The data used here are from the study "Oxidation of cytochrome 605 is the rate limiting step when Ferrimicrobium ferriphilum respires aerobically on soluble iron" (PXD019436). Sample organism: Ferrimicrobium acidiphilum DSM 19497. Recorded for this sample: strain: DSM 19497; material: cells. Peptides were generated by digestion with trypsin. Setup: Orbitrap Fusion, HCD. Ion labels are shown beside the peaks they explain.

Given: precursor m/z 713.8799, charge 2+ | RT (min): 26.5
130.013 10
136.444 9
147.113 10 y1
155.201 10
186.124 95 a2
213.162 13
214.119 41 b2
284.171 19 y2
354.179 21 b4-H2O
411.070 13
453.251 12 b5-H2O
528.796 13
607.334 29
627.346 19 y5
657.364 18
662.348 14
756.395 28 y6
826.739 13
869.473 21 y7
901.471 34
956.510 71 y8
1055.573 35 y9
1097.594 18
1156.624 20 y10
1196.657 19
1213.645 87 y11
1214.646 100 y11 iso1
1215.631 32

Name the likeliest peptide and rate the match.
NVGTVSLEETIHK (99%)

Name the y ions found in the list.
y1, y2, y5, y6, y7, y8, y9, y10 and y11.

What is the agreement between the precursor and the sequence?
From the calculated m/z, 713.8805, an error of -0.8 ppm follows.

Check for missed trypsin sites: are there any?
None were missed.

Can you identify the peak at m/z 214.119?
It is b2 at m/z 214.119: the first 2 residues (NV), charge 1+.